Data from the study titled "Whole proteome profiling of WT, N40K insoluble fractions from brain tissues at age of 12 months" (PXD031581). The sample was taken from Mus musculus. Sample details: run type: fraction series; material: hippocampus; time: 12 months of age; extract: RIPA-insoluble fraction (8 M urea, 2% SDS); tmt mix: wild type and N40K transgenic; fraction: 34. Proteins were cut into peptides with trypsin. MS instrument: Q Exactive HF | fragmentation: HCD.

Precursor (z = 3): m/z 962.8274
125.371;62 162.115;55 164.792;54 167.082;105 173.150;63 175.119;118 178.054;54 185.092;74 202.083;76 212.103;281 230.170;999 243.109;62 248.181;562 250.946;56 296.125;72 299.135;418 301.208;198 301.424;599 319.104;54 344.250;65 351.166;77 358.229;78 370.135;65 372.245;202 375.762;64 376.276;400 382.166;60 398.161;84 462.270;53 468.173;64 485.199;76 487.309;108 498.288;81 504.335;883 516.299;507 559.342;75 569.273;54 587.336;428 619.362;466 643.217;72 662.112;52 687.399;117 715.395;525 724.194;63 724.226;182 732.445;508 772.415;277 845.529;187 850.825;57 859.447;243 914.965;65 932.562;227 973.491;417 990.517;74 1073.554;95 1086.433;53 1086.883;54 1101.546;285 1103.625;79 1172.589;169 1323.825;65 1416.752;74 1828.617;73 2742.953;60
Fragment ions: 376.276 (y1 +K[+229.1629]) | 504.335 (y2 +Q) | 619.362 (y3 +D) | 732.445 (y4 +L) | 845.529 (y5 +L) | 932.562 (y6 +S) | 1103.625 (y8 +GN) | 1416.752 (y11 +PSE) | 301.208 (b1 +[+229.1629]-A) | 372.245 (b2 +A) | 516.299 (b4 +GS) | 587.336 (b5 +A) | 715.395 (b6 +Q) | 772.415 (b7 +G) | 859.447 (b8 +S) | 973.491 (b9 +N) | 1101.546 (b10 +Q) | 1172.589 (b11 +A) | 487.309 (y2-NH3) | 498.288 (b4-H2O) | 344.250 (a2) | 559.342 (a5) | 687.399 (a6) | 1073.554 (a10) | 167.082 (SP-H2O internal) | 185.092 (SP internal) | 202.083 (SN internal) | 212.103 (PN internal) | 243.109 (NQ internal) | 299.135 (PNS internal) | 485.199 (PSEGN internal) | 230.170 (intact tag)
Proposed sequence: [+229.1629]-AAGSAQGSNQAPNSPSEGNSLLDQK[+229.1629]
Confidence in the match: 99%
Modified residues: a TMT 6/10/11-plex tag on the N-terminus and a TMT 6/10/11-plex tag on K25; Theoretical neutral mass: 2885.4521 Da; Error: +2.9 ppm; Species: Mus musculus; Neutral mass: 2885.460 Da; Stretches of unproven order: G3-S4, P12-S14, P15-E17, G18-N19